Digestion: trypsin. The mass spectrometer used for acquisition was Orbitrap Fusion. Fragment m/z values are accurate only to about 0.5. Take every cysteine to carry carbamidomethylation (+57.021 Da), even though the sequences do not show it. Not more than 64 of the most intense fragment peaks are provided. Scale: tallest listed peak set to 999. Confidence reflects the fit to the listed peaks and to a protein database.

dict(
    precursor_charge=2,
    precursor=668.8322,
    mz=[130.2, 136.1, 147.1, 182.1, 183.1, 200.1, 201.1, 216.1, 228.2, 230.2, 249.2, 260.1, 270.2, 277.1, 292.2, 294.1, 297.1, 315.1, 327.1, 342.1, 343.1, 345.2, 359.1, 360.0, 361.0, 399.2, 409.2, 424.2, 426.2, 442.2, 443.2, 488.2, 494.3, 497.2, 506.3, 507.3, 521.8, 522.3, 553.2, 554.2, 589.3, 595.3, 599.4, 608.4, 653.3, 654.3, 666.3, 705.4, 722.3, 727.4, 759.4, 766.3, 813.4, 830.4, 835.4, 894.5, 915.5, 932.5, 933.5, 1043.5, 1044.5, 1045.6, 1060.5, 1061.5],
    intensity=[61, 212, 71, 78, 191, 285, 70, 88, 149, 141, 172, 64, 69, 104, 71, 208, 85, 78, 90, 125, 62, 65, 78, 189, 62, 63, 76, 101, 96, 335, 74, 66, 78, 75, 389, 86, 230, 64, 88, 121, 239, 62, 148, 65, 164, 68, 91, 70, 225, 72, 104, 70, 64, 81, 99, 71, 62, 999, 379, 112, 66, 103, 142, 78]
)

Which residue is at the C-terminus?
Residue: lysine (K).

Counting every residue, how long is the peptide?
The peptide is 12 residues long.

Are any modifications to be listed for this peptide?
Yes, the following: oxidation on M11.

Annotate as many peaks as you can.
506.3 y4, 200.1 a2, 294.1 y2, 653.3 y5, 228.2 b2, 554.2 b6-NH3, 1043.5 b10, 277.1 y2-NH3, 426.2 b4-NH3, 666.3 b7-H2O, 553.2 b6-H2O, 507.3 y4 iso1, 297.1 b3-H2O, 315.1 b3, 409.2 y3, 497.2 b5-NH3, 443.2 b4, 147.1 y1, 894.5 y8, 766.3 y6, 654.3 y5 iso1, 1044.5 b10 iso1, 488.2 y4-H2O, 813.4 b8-H2O

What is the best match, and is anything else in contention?
#1 QVSQAGIFPDM[Oxidation]K, probability 99%